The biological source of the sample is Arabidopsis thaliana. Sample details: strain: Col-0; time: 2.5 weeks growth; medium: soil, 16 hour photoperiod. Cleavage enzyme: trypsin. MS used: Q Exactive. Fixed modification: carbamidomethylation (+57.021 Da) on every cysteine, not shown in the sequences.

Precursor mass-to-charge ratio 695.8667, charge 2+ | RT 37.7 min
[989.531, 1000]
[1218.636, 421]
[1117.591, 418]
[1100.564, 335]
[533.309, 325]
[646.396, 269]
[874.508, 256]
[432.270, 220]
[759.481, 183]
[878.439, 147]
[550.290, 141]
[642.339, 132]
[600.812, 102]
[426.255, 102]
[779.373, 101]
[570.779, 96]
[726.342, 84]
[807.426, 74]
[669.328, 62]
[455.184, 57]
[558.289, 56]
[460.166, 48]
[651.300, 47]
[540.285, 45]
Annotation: 533.309 (y4), 646.396 (y5 +L), 759.481 (y6 +L), 874.508 (y7 +D), 989.531 (y8 +D), 1117.591 (y9 +Q), 1218.636 (y10 +T), 1100.564 (y9-NH3), 550.290 (y9-H2O++), 600.812 (y10-H2O++), 460.166 (internal TQDD)
Hits:
1. ATTQDDLLTWVK - firm, 99%
Modified residues: none | Formula: C62H99N15O21 | Explained intensity: 74% | Bonds covered: 7 of 11 | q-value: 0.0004 | Observed mass: 1389.719 Da | Stretches of unproven order: A1-T2, T9-K12